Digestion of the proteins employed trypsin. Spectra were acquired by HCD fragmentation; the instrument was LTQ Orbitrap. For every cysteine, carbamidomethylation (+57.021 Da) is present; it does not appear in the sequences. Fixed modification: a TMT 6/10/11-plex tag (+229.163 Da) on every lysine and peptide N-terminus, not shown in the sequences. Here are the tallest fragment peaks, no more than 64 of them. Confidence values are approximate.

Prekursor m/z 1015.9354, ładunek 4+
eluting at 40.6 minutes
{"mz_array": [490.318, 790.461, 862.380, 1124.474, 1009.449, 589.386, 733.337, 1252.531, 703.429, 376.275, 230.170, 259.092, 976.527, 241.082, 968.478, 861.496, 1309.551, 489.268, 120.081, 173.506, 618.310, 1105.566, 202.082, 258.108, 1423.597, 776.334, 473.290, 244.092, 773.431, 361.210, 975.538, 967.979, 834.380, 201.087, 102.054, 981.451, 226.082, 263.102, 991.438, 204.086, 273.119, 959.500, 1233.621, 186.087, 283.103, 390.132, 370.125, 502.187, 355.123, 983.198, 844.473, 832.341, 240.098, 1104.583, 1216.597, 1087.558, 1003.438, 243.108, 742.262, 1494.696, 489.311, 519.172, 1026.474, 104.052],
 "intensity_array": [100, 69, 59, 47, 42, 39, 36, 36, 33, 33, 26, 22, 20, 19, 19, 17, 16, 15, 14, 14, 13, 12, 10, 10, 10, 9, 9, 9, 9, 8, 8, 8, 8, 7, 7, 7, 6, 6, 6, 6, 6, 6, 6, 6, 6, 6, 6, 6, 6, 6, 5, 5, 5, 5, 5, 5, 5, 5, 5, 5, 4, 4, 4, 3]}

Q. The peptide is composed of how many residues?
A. Residue count: 31.

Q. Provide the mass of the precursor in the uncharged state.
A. The calculation (m/z − 1.00728) × 4 returns 4059.712 Da.

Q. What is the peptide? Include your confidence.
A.
  MQEDEFDQGNQEQEDNSNAEMEEENASNVNK (confidence 99%)

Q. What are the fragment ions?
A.
ion	m/z
y1 +K	376.28
y2 +N	490.32
y3 +V	589.39
y4 +N	703.43
y5 +S	790.46
y6 +A	861.50
y7 +N	975.54
y8 +E	1104.58
y9 +E	1233.62
b1 +M	361.21
b2 +Q	489.27
b3 +E	618.31
b4 +D	733.34
b5 +E	862.38
b6 +F	1009.45
b7 +D	1124.47
b8 +Q	1252.53
b9 +G	1309.55
b10 +N	1423.60
y2-NH3	473.29
y5-NH3	773.43
y6-NH3	844.47
y8-NH3	1087.56
y9-NH3	1216.60
b6-H2O	991.44
a5	834.38
a6	981.45
QG internal	186.09
AE internal	201.09
NS internal	202.08
QE-H2O internal	240.10
EE-H2O internal	241.08
NQ internal	243.11
DQ internal	244.09
QE internal	258.11
EE internal	259.09
FD internal	263.10
SNA internal	273.12
EME internal	390.13
EMEE internal	519.17
imm E	102.05
imm M	104.05
imm F	120.08
tag ion	230.17

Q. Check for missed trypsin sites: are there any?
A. The peptide contains none.

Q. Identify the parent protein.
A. SPARC-like protein 1 (SPARCL1, Q14515), residues 256 to 286.

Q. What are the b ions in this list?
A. b1, b2, b3, b4, b5, b6, b7, b8, b9 and b10.

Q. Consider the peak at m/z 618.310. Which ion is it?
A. The ion b3 accounts for m/z 618.310: the first 3 residues (MQE), charge 1+.